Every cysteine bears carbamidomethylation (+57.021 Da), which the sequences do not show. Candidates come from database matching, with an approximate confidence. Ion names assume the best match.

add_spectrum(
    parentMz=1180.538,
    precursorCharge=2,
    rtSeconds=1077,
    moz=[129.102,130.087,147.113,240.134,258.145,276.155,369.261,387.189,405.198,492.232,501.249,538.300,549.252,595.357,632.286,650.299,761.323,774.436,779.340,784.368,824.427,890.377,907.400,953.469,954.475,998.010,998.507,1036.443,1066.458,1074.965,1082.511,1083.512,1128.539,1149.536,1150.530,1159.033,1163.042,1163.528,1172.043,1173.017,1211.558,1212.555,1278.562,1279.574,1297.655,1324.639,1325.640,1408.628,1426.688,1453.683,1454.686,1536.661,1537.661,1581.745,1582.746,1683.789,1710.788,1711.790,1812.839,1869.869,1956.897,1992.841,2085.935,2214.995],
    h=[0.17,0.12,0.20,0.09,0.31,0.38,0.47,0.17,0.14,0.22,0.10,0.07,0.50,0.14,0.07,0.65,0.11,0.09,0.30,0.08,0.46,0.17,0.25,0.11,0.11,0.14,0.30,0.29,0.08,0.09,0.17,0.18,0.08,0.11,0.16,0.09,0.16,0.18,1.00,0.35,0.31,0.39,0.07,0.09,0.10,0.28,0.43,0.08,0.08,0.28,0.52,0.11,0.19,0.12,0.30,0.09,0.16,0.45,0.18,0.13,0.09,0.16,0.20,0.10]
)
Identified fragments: y1-H2O at 129.102; y1-NH3 at 130.087; y1 at 147.113; y2-H2O at 258.145; y2 at 276.155; b3 at 369.261; y3-H2O at 387.189; y3 at 405.198; y4 at 492.232; y5 at 549.252; b5 at 595.357; y6-H2O at 632.286; y6 at 650.299; y7 at 779.340; b7 at 824.427; y8-NH3 at 890.377; y8 at 907.400; b8 at 953.469; b8 isotope at 954.475; y9 at 1036.443; b9 at 1082.511; b9 isotope at 1083.512; y10 at 1149.536; y10 isotope at 1150.530; b10 at 1211.558; b10 isotope at 1212.555; y11 at 1278.562; y11 isotope at 1279.574; b11 at 1324.639; b11 isotope at 1325.640; b12 at 1453.683; y13 at 1536.661; y13 isotope at 1537.661; b13 at 1581.745; b14 at 1710.788
Likeliest peptide: VIRPENDEEEIEQETGSEEK
Match confidence: 0.99
Calculated monoisotopic mass: 2359.0663 Da | Cleavages seen: 15 of 19 | Protein match: Single-stranded nucleic acid-binding protein (SBP1, P10080) | Location: 273-292 | Protein's organism: Saccharomyces cerevisiae | Stretches of unproven order: V1-R3, P4-E5, N6-D7

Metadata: This sample is of Saccharomyces cerevisiae origin. Protein cleavage by trypsin. Peptides were fragmented with HCD and the spectra were recorded on Q Exactive HF.